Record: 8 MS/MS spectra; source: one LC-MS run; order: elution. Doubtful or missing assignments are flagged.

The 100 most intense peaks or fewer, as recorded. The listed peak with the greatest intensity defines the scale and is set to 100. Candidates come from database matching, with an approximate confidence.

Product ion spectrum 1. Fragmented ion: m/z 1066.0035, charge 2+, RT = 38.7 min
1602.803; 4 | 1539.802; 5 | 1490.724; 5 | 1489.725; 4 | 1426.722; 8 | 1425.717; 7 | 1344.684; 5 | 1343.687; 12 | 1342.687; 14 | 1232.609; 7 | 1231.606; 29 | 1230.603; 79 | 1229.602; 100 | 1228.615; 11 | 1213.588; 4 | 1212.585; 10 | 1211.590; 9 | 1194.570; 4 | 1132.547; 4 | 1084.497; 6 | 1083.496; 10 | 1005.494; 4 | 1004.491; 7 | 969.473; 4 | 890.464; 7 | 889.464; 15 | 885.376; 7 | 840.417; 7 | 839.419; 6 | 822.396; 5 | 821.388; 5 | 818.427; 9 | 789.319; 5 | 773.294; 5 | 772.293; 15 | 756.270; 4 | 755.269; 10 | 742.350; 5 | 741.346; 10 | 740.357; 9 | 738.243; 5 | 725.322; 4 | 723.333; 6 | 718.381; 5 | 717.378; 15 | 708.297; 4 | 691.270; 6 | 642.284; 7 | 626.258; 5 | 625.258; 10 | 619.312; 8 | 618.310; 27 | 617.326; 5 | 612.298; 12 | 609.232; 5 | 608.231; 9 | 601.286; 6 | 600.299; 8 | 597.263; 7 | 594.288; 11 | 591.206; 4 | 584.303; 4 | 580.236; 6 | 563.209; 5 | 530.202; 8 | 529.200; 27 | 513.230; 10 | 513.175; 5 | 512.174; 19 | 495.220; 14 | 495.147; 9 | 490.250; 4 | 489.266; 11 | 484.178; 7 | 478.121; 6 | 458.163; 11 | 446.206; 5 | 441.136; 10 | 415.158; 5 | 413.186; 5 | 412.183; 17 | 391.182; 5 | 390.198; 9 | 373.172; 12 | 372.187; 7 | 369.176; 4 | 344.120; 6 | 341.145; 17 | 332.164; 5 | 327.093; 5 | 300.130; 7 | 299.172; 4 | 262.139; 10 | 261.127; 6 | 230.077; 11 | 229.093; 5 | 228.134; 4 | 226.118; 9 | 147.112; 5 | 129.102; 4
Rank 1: NDNNALM(ox)IPQDATVQ(deam)VQDK (medium, 80%); else NDNNALM(ox)IPQDATVQVQ(deam)DK (very low, 15%)
Peak labels, assuming the first:
1229.602  y11
1230.603  y11 13C
1231.606  y11 13C2
529.200  b5
618.310  y5
512.174  b5-NH3
341.145  int. PQD
412.183  int. PQDA
772.293  b7-NH3
889.464  y8
717.378  y6
1342.687  y12
373.172  y3-NH3
1343.687  y12 13C
612.298  int. PQDATV
458.163  b4
230.077  b2
489.266  y4
262.139  y2
625.258  b6-NH3
441.136  b4-NH3
513.230  int. PQDAT
1212.585  y11-H2O 13C
818.427  y7
390.198  y3
226.118  int. PQ
1211.590  y11-H2O
530.202  b5 13C
619.312  y5 13C
1426.722  y13-CH4SO 13C
600.299  y5-H2O
890.464  y8 13C
300.130  int. NNA
1004.491  y9
642.284  b6
1425.717  y13-CH4SO
1232.609  y11 13C3
885.376  b8-NH3
372.187  y3-H2O
344.120  b3
601.286  y5-NH3
261.127  int. LM(ox)
1344.684  y12 13C2
332.164  int. ALM(ox)
1490.724  y13 13C
789.319  b7
773.294  b7-NH3 13C
513.175  b5-NH3 13C
147.112  y1
413.186  int. PQDA 13C
446.206  int. NALM(ox)
229.093  int. NN
626.258  b6-NH3 13C
327.093  b3-NH3
718.381  y6 13C
415.158  int. DNNA
1602.803  y14
725.322  b7-CH4SO
129.102  y1-H2O
1489.725  y13
228.134  int. VQ
1132.547  y10
1213.588  y11-H2O 13C2
299.172  int. NAL
1005.494  y9 13C

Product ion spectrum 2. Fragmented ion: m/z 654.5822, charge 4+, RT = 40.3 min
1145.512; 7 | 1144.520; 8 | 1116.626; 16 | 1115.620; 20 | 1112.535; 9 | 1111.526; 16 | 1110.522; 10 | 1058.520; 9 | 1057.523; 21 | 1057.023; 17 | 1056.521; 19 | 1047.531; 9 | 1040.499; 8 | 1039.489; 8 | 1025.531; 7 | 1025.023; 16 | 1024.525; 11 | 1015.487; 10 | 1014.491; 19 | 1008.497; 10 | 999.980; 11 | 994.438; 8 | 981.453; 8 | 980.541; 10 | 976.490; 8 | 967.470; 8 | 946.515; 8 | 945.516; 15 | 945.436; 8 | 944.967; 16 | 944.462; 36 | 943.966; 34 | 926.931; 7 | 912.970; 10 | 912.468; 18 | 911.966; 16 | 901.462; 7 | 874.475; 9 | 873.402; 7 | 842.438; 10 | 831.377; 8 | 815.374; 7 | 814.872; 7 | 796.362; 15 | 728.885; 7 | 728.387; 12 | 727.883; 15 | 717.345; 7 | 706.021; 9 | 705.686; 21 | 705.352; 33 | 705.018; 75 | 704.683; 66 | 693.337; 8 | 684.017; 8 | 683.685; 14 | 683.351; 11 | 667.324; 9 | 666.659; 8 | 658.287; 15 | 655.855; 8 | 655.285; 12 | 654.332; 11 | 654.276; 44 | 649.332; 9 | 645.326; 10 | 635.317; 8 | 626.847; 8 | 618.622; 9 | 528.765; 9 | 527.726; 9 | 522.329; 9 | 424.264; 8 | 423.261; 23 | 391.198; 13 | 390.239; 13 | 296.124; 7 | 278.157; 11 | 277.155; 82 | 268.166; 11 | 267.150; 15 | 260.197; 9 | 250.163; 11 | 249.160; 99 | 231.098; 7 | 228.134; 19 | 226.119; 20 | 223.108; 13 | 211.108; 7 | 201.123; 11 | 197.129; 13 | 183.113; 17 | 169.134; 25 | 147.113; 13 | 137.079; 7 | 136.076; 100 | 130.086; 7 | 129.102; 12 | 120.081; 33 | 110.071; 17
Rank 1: IYLNPQGM(ox)LDW(ox)HGLASQHVYLK (fairly high, 90%)
Peak labels:
136.076  immonium Y
249.160  a2
277.155  b2
705.018  y18+++ 13C
704.683  y18+++
944.462  y16++ 13C
943.966  y16++
705.352  y18+++ 13C2
423.261  y3
705.686  y18+++ 13C3
1057.523  y18++ 13C2
1115.620  y10
226.119  int. PQ
228.134  int. LN
1056.521  y18++
912.468  y16-CH4SO++ 13C
1057.023  y18++ 13C
110.071  immonium H
944.967  y16++ 13C2
911.966  y16-CH4SO++
1116.626  y10 13C
1025.023  y18-CH4SO++ 13C
727.883  y12++
945.516  y8
658.287  int. PQGM(ox)LD
147.113  y1
390.239  b3
391.198  int. YLN
129.102  y1-H2O
728.387  y12++ 13C
278.157  b2 13C
250.163  a2 13C
1024.525  y18-CH4SO++
912.970  y16-CH4SO++ 13C2
522.329  y4
874.475  y7
260.197  y2
946.515  y8 13C
626.847  y11++
424.264  y3 13C
137.079  immonium Y 13C
728.885  y12++ 13C2
1025.531  y18-CH4SO++ 13C2
130.086  y1-NH3

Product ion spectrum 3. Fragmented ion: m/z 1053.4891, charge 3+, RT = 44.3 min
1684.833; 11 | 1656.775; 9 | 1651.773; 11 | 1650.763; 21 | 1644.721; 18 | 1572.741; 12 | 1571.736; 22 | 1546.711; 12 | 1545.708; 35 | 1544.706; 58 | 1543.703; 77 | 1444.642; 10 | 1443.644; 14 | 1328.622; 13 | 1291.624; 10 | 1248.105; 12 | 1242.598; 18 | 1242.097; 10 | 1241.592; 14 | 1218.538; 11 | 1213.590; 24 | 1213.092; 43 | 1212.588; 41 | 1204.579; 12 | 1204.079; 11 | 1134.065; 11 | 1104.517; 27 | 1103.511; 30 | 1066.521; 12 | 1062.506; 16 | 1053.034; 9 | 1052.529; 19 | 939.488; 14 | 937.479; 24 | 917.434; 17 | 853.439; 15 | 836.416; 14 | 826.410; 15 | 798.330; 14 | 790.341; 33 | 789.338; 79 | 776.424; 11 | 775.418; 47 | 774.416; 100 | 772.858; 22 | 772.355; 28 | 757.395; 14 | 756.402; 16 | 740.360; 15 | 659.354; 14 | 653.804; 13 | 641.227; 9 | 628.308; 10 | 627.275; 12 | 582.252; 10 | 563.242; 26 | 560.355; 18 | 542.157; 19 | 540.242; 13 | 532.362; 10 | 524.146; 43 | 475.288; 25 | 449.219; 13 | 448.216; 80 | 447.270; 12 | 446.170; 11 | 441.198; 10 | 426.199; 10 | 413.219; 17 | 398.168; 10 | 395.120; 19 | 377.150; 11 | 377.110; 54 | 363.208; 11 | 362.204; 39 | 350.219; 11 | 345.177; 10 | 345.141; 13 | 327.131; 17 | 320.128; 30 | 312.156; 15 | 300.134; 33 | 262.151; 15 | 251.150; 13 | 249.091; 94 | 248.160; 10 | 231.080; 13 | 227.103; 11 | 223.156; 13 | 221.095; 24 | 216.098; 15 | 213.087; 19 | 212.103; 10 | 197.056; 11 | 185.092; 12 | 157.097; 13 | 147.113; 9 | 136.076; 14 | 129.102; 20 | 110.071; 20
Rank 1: M(ox)TAGSEAAPDVNNSLIKDDFEYPW(ox)INTK (medium, 70%); else anything else (very low, 30%)
Peak labels:
774.416  y6
249.091  b2
775.418  y6 13C
1213.092  y20++ 13C
1212.588  y20++
362.204  y3
320.128  b3
475.288  y4
221.095  a2
937.479  y7
1213.590  y20++ 13C2
1571.736  y12
129.102  y1-H2O
413.219  int. PW(ox)I
756.402  y6-H2O
312.156  int. PDV
216.098  int. AGS
136.076  immonium Y
659.354  y5-H2O
1443.644  y11
757.395  y6-NH3
231.080  b2-H2O
345.141  int. AGSE
540.242  int. PDVNN
1328.622  y10
185.092  b2-CH4SO
1066.521  y8
627.275  int. PDVNNS
1248.105  y21++
1572.741  y12 13C
1204.579  y20-NH3++ 13C
363.208  y3 13C
776.424  y6 13C2
1204.079  y20-NH3++
377.150  b4
1684.833  y13
446.170  b5-H2O
426.199  int. PDVN
1444.642  y11 13C
345.177  y3-NH3
628.308  int. PW(ox)INT
248.160  y2
147.113  y1

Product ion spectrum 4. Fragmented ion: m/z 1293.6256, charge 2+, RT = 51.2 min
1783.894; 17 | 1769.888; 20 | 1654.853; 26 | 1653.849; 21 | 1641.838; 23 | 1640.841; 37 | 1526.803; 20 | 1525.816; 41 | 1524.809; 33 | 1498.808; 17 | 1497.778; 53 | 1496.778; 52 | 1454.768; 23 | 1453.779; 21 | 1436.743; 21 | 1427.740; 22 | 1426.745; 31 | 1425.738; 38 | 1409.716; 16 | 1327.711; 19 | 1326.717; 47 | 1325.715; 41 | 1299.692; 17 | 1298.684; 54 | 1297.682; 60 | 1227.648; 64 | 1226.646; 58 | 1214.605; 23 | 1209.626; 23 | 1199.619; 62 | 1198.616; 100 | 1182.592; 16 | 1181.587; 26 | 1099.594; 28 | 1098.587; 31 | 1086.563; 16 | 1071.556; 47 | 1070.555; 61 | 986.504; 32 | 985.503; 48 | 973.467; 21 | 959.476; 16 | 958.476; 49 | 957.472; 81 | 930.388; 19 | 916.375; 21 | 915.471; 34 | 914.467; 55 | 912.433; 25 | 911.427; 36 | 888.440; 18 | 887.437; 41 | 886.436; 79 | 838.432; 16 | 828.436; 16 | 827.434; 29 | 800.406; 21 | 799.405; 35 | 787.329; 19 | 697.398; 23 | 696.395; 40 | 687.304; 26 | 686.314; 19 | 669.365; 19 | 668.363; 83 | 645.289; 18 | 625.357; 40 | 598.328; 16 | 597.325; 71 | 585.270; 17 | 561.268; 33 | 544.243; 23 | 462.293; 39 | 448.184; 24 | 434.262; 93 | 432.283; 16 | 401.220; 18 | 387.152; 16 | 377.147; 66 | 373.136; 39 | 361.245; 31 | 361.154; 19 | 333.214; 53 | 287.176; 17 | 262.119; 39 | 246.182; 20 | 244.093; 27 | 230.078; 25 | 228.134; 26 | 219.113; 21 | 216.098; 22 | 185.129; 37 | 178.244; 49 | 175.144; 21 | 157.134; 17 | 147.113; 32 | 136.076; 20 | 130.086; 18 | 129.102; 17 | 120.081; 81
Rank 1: LAFNDE(me)NEE(me)AQVQLASMAYTSVK (fairly high, 85%); else anything else (very low, 15%)
Peak labels:
1198.616  y11
434.262  y4
668.363  y6
120.081  immonium F
957.472  y9
886.436  y8
597.325  y5
377.147  int. FND
1199.619  y11 13C
1070.555  y10
1297.682  y12
1298.684  y12 13C
1497.778  y14 13C
333.214  y3
1496.778  y14
958.476  y9 13C
1071.556  y10 13C
887.437  y8 13C
262.119  int. FN
373.136  int. NDE(me)
1425.738  y13
185.129  b2
799.405  y7
561.268  b5
147.113  y1
1426.745  y13 13C
244.093  int. NE
687.304  b6-NH3
1181.587  y11-NH3
228.134  int. QV
230.078  int. ND
448.184  int. AFND
544.243  b5-NH3
1427.740  y13 13C2
216.098  int. NE-CO
219.113  int. AF
800.406  y7 13C
246.182  y2
136.076  immonium Y
930.388  b8-NH3
669.365  y6 13C
686.314  b6-H2O
361.154  int. ASMA
130.086  y1-NH3
888.440  y8 13C2
157.134  a2
1299.692  y12 13C2
129.102  y1-H2O
1182.592  y11-NH3 13C
598.328  y5 13C
959.476  y9 13C2
387.152  int. E(me)NE

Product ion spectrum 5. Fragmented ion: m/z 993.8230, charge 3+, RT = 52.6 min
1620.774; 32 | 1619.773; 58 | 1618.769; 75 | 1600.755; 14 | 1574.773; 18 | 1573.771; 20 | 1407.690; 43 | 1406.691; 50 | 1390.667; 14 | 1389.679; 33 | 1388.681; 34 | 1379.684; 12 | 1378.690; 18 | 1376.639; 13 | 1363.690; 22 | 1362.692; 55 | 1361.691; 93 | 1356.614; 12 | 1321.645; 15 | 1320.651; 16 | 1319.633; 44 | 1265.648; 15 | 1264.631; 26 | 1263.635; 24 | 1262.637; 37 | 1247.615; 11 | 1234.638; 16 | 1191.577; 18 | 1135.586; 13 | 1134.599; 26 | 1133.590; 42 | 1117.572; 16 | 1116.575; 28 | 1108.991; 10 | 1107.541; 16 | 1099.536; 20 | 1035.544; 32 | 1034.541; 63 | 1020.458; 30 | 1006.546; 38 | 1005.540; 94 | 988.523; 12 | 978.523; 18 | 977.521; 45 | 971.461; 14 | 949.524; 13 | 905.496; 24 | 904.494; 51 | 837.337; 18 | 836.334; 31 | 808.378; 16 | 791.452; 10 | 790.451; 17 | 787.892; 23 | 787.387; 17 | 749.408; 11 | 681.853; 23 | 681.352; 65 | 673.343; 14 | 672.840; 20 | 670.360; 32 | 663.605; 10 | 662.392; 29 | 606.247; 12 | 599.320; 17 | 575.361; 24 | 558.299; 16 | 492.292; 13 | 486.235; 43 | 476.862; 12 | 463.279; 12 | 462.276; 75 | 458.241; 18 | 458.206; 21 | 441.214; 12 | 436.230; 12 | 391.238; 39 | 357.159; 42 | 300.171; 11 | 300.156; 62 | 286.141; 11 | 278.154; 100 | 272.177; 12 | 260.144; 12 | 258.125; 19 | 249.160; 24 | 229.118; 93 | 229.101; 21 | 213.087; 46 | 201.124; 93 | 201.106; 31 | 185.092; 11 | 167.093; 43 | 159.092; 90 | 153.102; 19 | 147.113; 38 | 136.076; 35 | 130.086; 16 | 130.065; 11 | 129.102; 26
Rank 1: DLAWIALH(cam)GPMGSPDPMQTNQSIAIMK (medium, 70%); else anything else (very low, 30%)
Peak labels:
278.154  y2
1005.540  y9
201.124  a2
229.118  b2
1361.691  y12
159.092  immonium W
1618.769  b15
462.276  y4
681.352  y12++
1034.541  b9
300.156  b3
1619.773  b15 13C
1362.692  y12 13C
904.494  y8
1406.691  b13
213.087  int. PD
977.521  b8
486.235  b4
1407.690  b13 13C
1133.590  y10
357.159  int. PMQ
391.238  y3
1006.546  a9
147.113  y1
1262.637  b11
1388.681  b13-H2O
1389.679  b13-H2O 13C
670.360  b6
1620.774  b15 13C2
1035.544  b9 13C
201.106  int. PM-CO
662.392  y6
1116.575  y10-NH3
1264.631  y11
1134.599  y10 13C
129.102  y1-H2O
905.496  y8 13C
1263.635  b11 13C
575.361  y5
787.892  y14++ 13C
681.853  y12++ 13C
1363.690  y12 13C2
458.206  int. PMQT
229.101  int. PM
1573.771  y14
672.840  y12-NH3++
258.125  int. AW
458.241  a4
1378.690  a13
1574.773  y14 13C
978.523  b8 13C
787.387  y14++
790.451  y7
599.320  b5
558.299  y10-H2O++
1117.572  y10-NH3 13C
1234.638  a11
130.086  y1-NH3
673.343  y12-NH3++ 13C
1600.755  b15-H2O
492.292  int. IALH(cam)
949.524  a8
1379.684  a13 13C
272.177  int. WI-CO
436.230  int. ALH(cam)G
260.144  y2-H2O
988.523  y9-NH3
463.279  y4 13C
1247.615  y23++
185.092  int. SP
300.171  int. WI
791.452  y7 13C

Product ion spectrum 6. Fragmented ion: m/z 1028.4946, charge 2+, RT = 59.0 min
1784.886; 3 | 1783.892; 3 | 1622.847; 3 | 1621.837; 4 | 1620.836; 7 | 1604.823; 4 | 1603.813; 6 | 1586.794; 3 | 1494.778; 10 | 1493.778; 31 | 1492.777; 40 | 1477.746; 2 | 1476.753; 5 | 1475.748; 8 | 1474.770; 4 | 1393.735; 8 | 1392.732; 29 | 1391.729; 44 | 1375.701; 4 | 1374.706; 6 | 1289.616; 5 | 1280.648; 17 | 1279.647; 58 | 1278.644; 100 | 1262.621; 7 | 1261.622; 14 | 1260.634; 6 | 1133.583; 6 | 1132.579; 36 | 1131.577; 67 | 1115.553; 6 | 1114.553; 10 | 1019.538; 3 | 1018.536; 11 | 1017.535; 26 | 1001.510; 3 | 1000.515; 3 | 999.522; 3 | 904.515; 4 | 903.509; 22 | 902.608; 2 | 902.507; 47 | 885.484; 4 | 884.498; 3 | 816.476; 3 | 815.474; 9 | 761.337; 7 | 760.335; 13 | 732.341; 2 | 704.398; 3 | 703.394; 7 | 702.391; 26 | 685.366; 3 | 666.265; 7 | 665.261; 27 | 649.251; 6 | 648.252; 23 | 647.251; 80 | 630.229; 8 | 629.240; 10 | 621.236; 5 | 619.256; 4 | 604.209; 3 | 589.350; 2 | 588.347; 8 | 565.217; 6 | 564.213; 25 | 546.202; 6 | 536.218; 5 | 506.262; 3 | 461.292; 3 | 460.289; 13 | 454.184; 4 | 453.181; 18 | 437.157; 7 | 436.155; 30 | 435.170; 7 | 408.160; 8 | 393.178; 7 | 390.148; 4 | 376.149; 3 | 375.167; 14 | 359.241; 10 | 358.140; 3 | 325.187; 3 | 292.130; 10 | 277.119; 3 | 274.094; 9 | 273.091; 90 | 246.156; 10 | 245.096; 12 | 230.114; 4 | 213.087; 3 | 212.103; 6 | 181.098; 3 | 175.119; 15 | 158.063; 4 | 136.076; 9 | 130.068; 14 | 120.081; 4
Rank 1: (+26)-MDYQTLFNDSINQTLAR (fairly high, 90%)
Peak labels:
1278.644  y11
273.091  b2
647.251  b5-H2O
1131.577  y10
1279.647  y11 13C
902.507  y8
1391.729  y12
1492.777  y13
1132.579  y10 13C
1493.778  y13 13C
436.155  b3
1392.732  y12 13C
665.261  b5
702.391  y6
1017.535  y9
564.213  b4
648.252  b5-H2O 13C
903.509  y8 13C
1280.648  y11 13C2
175.119  y1
375.167  int. YQT-H2O
1261.622  y11-NH3
130.068  a1
460.289  y4
760.335  b6-H2O
245.096  a2
1018.536  y9 13C
1114.553  y10-NH3
1494.778  y13 13C2
359.241  y3
292.130  int. YQ
246.156  y2
815.474  y7
136.076  immonium Y
274.094  b2 13C
588.347  y5
1393.735  y12 13C2
408.160  a3
1475.748  y13-NH3
1262.621  y11-NH3 13C
437.157  b3 13C
1620.836  y14
703.394  y6 13C
393.178  int. YQT
761.337  b6-H2O 13C
666.265  b5 13C
1133.583  y10 13C2
1115.553  y10-NH3 13C
565.217  b4 13C
649.251  b5-H2O 13C2
212.103  int. QT-H2O
1260.634  y11-H2O
1603.813  y14-NH3
1374.706  y12-NH3
546.202  b4-H2O
536.218  a4
1476.753  y13-NH3 13C
1375.701  y12-NH3 13C
1604.823  y14-NH3 13C
885.484  y8-NH3
1474.770  y13-H2O
1621.837  y14 13C
120.081  immonium F
230.114  int. QT
158.063  b1
904.515  y8 13C2
1783.892  y15
816.476  y7 13C
1000.515  y9-NH3
1019.538  y9 13C2
999.522  y9-H2O
1622.847  y14 13C2
884.498  y8-H2O
685.366  y6-NH3
704.398  y6 13C2
506.262  int. YQTL
1001.510  y9-NH3 13C
1784.886  y15 13C
461.292  y4 13C
1477.746  y13-NH3 13C2
589.350  y5 13C

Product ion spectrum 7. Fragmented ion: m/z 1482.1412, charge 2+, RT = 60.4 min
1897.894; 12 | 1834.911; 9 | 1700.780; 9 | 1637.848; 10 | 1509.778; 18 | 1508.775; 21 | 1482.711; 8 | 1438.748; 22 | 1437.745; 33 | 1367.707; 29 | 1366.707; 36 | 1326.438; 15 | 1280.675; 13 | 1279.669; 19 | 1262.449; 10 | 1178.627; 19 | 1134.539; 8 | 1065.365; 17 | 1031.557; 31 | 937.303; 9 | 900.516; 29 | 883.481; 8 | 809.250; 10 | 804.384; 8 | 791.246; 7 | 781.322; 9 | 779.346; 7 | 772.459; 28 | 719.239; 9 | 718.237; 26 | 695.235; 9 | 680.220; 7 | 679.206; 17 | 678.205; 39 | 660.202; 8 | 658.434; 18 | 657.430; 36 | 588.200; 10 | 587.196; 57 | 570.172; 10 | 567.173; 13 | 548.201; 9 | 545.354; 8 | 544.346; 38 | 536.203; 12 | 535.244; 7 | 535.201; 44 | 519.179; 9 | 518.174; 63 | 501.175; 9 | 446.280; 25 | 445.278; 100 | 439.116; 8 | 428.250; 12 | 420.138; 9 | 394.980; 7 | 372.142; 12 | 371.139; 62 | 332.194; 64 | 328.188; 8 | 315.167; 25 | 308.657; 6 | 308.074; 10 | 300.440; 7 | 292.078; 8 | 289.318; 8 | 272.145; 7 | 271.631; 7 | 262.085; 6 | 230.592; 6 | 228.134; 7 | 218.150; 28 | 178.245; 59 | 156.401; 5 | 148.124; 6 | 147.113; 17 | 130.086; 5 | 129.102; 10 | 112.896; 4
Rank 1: QMQM(ox)C(cam)MQQNMQAASTFMQDLVLNAK (fairly high, 85%); else QM(ox)QMC(cam)MQQNMQAASTFMQDLVLNAK (very low, 5%)
Peak labels, assuming the first:
445.278  y4
332.194  y3
518.174  b4-NH3
371.139  b3-NH3
535.201  b4
678.205  b5-NH3
544.346  y5
657.430  y6
1366.707  y12
1437.745  y13
1031.557  y9
1367.707  y12 13C
900.516  y8
218.150  y2
772.459  y7
315.167  y3-NH3
446.280  y4 13C
1438.748  y13 13C
1508.775  y14
1178.627  y10
1279.669  y11
1509.778  y14 13C
658.434  y6 13C
679.206  b5-NH3 13C
1065.365  b8-NH3
147.113  y1
1280.675  y11 13C
567.173  int. MQM(ox)C(cam)
428.250  y4-NH3
372.142  b3-NH3 13C
536.203  b4 13C
809.250  b6-NH3
308.074  int. M(ox)C(cam)
129.102  y1-H2O
695.235  b5
519.179  b4-NH3 13C
420.138  int. C(cam)MQ
937.303  b7-NH3
439.116  int. M(ox)C(cam)M
328.188  int. DLV
545.354  y5 13C
292.078  int. C(cam)M
228.134  int. LN
130.086  y1-NH3

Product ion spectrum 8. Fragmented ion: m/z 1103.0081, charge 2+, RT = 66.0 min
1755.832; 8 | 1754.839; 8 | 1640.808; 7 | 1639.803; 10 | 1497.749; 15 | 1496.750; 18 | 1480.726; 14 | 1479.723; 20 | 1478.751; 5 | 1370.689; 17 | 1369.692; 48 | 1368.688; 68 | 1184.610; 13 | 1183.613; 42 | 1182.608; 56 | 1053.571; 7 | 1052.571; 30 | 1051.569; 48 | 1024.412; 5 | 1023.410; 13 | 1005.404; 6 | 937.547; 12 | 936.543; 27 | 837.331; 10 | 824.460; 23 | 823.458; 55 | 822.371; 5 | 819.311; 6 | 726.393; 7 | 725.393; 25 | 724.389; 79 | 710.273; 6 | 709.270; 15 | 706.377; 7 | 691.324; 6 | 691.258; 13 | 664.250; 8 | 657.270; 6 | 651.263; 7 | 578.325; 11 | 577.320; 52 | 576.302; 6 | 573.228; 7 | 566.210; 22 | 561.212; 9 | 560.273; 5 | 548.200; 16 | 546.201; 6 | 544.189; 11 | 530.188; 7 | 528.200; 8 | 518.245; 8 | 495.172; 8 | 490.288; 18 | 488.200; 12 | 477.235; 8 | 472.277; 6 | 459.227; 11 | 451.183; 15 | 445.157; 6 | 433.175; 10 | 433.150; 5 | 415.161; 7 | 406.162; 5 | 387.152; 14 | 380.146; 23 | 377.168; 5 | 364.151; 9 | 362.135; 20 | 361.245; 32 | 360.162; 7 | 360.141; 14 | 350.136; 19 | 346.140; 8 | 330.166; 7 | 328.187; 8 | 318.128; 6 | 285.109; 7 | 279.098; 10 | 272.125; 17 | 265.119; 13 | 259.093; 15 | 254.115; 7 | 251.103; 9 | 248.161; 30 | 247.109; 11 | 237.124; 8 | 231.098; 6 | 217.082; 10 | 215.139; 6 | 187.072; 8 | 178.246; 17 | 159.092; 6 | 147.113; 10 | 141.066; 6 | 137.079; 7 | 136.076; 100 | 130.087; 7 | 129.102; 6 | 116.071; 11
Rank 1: ADYTDE(me)QWMDIVFSELTK (fairly high, 90%)
Peak labels:
136.076  immonium Y
724.389  y6
1368.688  y11
1182.608  y10
823.458  y7
577.320  y5
1051.569  y9
1369.692  y11 13C
1183.613  y10 13C
361.245  y3
248.161  y2
1052.571  y9 13C
936.543  y8
725.393  y6 13C
380.146  int. DYT
824.460  y7 13C
566.210  b5
1479.723  y12-NH3
362.135  int. DYT-H2O
350.136  b3
490.288  y4
1496.750  y12
1370.689  y11 13C2
272.125  int. E(me)Q
548.200  b5-H2O
451.183  b4
259.093  int. DE(me)
709.270  b6
1497.749  y12 13C
387.152  int. DE(me)Q
1480.726  y12-NH3 13C
360.141  int. TDE(me)
1023.410  b8
691.258  b6-H2O
265.119  int. YT
1184.610  y10 13C2
937.547  y8 13C
488.200  int. TDE(me)Q
247.109  int. YT-H2O
578.325  y5 13C
459.227  int. MDIV
837.331  b7
217.082  int. TD
433.175  b4-H2O
279.098  int. DY
147.113  y1
1639.803  y13
251.103  int. DY-CO
364.151  int. FSE
561.212  int. QWMD
1754.839  y14
477.235  int. FSEL
346.140  int. FSE-H2O
237.124  int. YT-CO
495.172  int. DYTD
1755.832  y14 13C
187.072  b2
328.187  int. DIV
254.115  int. E(me)Q-H2O
1053.571  y9 13C2
1640.808  y13 13C
137.079  immonium Y 13C
360.162  int. MDI
573.228  int. DE(me)QW
330.166  int. SEL
726.393  y6 13C2
706.377  y6-H2O
130.087  y1-NH3
1005.404  b8-H2O
231.098  int. DE(me)-CO
318.128  int. WM
215.139  int. LT
710.273  b6 13C
159.092  immonium W
472.277  y4-H2O
129.102  y1-H2O
819.311  b7-H2O
1024.412  b8 13C

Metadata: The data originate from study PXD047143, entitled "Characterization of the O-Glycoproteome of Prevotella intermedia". Taxon: Prevotella intermedia ATCC 25611 = DSM 20706. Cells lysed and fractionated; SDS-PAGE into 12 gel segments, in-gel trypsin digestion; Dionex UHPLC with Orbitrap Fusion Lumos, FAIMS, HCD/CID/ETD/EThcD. Recorded for this sample: strain: ATCC 25611. The proteins underwent trypsin digestion. Data acquired on Orbitrap Fusion Lumos.